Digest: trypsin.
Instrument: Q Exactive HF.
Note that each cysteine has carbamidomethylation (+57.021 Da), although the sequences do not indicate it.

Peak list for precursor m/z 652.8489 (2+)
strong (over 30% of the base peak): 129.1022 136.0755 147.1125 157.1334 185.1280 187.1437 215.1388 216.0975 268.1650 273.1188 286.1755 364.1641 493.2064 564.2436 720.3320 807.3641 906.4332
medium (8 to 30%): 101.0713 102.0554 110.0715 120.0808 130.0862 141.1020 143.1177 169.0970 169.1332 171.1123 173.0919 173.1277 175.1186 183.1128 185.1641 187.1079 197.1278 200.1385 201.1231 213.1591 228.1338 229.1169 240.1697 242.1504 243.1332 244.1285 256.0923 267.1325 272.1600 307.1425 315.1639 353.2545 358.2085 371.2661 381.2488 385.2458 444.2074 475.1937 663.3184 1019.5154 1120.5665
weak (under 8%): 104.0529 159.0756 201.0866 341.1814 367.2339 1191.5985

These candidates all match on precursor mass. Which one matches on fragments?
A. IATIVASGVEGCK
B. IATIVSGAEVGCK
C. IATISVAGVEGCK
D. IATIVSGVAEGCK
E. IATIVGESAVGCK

Choice D (IATIVSGVAEGCK). For the b and y ions, the match counts are 11 for A, 12 for B, 11 for C, 14 for D and 10 for E.

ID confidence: 0.99
Annotated peaks:
  147.1125 y1
  307.1425 y2
  364.1641 y3
  493.2064 y4
  564.2436 y5
  663.3184 y6
  720.3320 y7
  807.3641 y8
  906.4332 y9
  1019.5154 y10
  1120.5665 y11
  1191.5985 y12
  185.1280 b2
  286.1755 b3
  129.1022 y1-H2O
  130.0862 y1-NH3
  475.1937 y4-H2O
  268.1650 b3-H2O
  381.2488 b4-H2O
  157.1334 a2
  143.1177 internal VA-CO
  169.0970 internal VS-H2O
  171.1123 internal VA
  173.0919 internal AT
  185.1641 internal IV-CO
  187.1079 internal VS
  187.1437 internal TI-CO
  197.1278 internal TI-H2O
  201.0866 internal AE
  213.1591 internal IV
  215.1388 internal TI
  228.1338 internal GVA
  244.1285 internal VSG
  315.1639 internal SGVA
  385.2458 internal ATIV
  102.0554 E immonium